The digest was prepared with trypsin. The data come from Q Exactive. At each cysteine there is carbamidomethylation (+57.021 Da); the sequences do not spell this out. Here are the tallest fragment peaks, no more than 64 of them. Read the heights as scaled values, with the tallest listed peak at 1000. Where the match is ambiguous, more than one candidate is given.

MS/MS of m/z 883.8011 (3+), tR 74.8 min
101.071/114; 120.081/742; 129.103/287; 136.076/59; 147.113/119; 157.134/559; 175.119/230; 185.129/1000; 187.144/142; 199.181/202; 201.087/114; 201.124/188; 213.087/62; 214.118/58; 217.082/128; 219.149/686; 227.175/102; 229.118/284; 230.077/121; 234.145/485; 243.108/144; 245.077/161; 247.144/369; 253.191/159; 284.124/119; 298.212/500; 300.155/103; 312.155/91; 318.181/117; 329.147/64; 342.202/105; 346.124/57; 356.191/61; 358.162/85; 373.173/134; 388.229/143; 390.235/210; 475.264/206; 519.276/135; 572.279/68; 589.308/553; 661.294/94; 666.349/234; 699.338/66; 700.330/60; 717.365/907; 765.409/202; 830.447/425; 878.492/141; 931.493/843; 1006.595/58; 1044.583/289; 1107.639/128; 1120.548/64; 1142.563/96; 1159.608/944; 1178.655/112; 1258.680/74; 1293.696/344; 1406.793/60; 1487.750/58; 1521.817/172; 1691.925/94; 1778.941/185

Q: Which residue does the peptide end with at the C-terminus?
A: The residue is lysine (K).

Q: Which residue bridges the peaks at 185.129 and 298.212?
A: The step is 113.083; leucine or isoleucine (L/I) has residue mass 113.084 and matches it.

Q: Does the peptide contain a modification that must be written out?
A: The answer is no.

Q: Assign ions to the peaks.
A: 147.113: y1 | 234.145: y2 | 390.235: y4 | 519.276: y5 | 666.349: y6 | 765.409: y7 | 878.492: y8 | 1006.595: y9 | 1107.639: y10 | 1293.696: y12 | 1406.793: y13 | 1521.817: y14 | 1691.925: y16 | 1778.941: y17 | 185.129: b2 | 298.212: b3 | 129.103: y1-H2O | 157.134: a2 | 300.155: internal-IDA | 342.202: internal-ILD | 346.124: internal-DET | 358.162: internal-LDE | 373.173: internal-DSGL | 120.081: imm. F

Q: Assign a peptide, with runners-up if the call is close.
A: LAILDETDSGLDIDATKIVFEGVSK, firm

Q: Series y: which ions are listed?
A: y1, y2, y4, y5, y6, y7, y8, y9, y10, y12, y13, y14, y16 and y17.

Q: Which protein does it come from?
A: Component of SufBCD complex, ATP-binding component of ABC superfamily (sufC, A0A0B7GTI4, Treponema phagedenis), residues 165 to 189.

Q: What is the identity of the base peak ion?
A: Assignment for m/z 185.129: b2, i.e. the first 2 residues (LA), charge 1+.

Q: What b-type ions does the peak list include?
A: b2 and b3.